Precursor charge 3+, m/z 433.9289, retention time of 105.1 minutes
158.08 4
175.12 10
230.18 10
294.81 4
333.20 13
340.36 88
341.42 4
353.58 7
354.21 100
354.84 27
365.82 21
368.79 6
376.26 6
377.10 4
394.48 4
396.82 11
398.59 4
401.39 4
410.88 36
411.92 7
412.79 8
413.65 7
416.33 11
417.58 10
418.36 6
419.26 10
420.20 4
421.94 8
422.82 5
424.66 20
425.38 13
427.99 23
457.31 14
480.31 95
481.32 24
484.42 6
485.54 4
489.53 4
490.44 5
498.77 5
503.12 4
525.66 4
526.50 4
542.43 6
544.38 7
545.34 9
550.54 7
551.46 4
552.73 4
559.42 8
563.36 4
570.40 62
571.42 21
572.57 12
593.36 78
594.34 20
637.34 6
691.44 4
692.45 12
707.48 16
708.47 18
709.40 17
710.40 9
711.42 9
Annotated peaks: 354.21 (b4++), 480.31 (y4), 593.36 (y5), 570.40 (b3), 410.88 (b5++), 481.32 (y4 iso1), 427.99 (precursor-H2O+++), 571.42 (b3 iso1), 365.82 (y6++), 594.34 (y5 iso1), 707.48 (b4), 457.31 (b2), 333.20 (y3), 175.12 (y1), 484.42 (b6++), 542.43 (a3), 563.36 (b8++)
Suggested sequence: (tmt)-VQLHIFTGR (almost certain, 99%)
Precursor error: -1.0 ppm | Matched intensity: 55% | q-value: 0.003 | Protein's organism: Homo sapiens | Observed mass: 1298.765 Da

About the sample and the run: Species sampled: Homo sapiens. Proteolysis: trypsin. Fragmentation: CID; instrument: Orbitrap Fusion. Fragments were measured at unit resolution, so match them within 0.5 m/z.